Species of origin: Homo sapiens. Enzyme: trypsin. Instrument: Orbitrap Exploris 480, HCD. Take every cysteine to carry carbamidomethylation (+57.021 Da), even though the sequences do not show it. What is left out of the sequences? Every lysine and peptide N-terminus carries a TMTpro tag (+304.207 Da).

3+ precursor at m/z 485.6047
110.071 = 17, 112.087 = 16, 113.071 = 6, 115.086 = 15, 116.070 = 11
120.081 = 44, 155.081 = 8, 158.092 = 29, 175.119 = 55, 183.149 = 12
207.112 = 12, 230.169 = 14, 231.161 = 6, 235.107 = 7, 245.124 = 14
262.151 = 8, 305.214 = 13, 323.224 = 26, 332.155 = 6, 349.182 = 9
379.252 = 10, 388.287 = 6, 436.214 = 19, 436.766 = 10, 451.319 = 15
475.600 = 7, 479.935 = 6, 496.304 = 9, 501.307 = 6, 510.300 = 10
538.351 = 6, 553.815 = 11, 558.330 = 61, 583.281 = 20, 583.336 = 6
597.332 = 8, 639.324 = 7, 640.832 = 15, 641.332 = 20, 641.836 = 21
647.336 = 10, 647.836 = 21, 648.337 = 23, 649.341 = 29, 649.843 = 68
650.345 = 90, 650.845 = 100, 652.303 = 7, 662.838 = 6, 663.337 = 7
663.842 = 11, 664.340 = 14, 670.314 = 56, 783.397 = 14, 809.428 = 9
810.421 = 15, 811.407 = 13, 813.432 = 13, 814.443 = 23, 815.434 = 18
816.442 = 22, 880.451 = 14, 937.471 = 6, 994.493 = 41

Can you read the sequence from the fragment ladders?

Given a precursor m/z of 485.6047 and a charge of 3+, the neutral mass equals 1453.792 Da.

y series | from C-terminus | start H2O + H+ (19.018):
y1 175.119: +156.101 = R
y2 262.151: +87.032 = S
y3 349.182: +87.031 = S
y4 436.214: +87.032 = S
y5 583.281: +147.067 = F
y6 670.314: +87.033 = S
y7 783.397: +113.083 = L/I
y8 880.451: +97.054 = P
y9 937.471: +57.020 = G
y10 994.493: +57.022 = G
From the last y ion up to MH+: 460.31 = R with the terminal +304.21

The peptide that matches is RGGPISFSSSR, with a calculated mass of 1453.796 Da. The mass differences alone cannot distinguish L from I.

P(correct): 99%
Assignments: 112.087 -> Imm-R-NH3; 120.081 -> Imm-F; 158.092 -> y(1)-NH3; 175.119 -> y(1); 231.161 -> b(1)^2; 245.124 -> y(2)-NH3; 262.151 -> y(2); 305.214 -> intact tag; 332.155 -> y(3)-NH3; 349.182 -> y(3); 436.214 -> y(4); 436.766 -> b(6)^2; 501.307 -> b(2)-NH3; 510.300 -> b(7)^2; 553.815 -> b(8)^2; 558.330 -> b(3)-NH3; 583.281 -> y(5); 597.332 -> b(9)^2; 652.303 -> y(6)-H2O; 670.314 -> y(6); 783.397 -> y(7); 880.451 -> y(8); 937.471 -> y(9); 994.493 -> y(10)